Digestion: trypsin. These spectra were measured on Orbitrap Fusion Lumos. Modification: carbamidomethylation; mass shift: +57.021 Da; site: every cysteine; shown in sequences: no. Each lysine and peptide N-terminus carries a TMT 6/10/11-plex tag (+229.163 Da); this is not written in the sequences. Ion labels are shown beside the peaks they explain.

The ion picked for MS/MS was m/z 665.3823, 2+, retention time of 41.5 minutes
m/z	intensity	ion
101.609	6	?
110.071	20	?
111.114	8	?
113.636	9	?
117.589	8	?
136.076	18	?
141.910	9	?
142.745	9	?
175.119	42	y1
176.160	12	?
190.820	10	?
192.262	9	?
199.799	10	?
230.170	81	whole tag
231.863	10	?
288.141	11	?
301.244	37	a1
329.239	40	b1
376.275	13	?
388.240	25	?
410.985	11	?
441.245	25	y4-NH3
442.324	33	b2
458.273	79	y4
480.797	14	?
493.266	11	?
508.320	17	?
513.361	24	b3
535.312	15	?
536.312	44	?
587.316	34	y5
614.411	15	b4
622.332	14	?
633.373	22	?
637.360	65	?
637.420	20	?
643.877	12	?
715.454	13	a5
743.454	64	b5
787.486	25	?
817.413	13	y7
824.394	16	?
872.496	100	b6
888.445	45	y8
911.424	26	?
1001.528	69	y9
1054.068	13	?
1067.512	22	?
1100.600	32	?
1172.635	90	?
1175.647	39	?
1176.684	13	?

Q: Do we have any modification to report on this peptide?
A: No, none.

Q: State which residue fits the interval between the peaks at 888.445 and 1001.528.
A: Gap 113.083: leucine or isoleucine (L/I), residue mass 113.084.

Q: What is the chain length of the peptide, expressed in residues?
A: A total of 10 residues.

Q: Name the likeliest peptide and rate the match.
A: VLATEEPSVR (confidence 0.99)

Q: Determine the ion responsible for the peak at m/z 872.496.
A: Peak at m/z 872.496, assigned b6: the first 6 residues (VLATEE), charge 1+.